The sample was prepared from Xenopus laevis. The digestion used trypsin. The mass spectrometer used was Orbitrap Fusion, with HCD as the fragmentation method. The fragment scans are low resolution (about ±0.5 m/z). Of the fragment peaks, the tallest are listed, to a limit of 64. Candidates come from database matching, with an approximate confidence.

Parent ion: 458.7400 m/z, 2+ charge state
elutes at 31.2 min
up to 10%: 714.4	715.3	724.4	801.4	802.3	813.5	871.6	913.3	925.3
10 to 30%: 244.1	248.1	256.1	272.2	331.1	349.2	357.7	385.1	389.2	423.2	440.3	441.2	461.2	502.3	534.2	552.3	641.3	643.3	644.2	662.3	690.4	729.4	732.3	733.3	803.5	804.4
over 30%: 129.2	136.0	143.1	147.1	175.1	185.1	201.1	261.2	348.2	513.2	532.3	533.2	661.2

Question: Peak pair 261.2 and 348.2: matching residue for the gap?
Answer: The difference is 87.0, which corresponds to serine (S), residue mass 87.0.

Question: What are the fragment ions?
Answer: 147.1 y1, 185.1 b2, 244.1 y2-NH3, 256.1 b3, 261.2 y2, 331.1 y3-NH3 or y6(2+), 348.2 y3, 357.7 y7-H2O(2+), 385.1 b4, 461.2 y4, 532.3 y5, 643.3 y6-H2O, 644.2 y6-NH3, 661.2 y6, 662.3 y6 isotope, 714.4 y7-H2O, 715.3 y7-NH3, 732.3 y7, 733.3 y7 isotope, 803.5 y8

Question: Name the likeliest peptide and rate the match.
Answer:
1. (ac)-AAAEALSNK - very strong

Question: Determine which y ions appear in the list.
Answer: y1, y2, y3, y4, y5, y6, y7 and y8.

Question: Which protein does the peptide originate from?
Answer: Eukaryotic translation initiation factor 4E type 1B (XELAEV_18021360mg, A0A974HRS2), residues 2 to 10.

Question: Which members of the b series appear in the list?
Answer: b2, b3 and b4.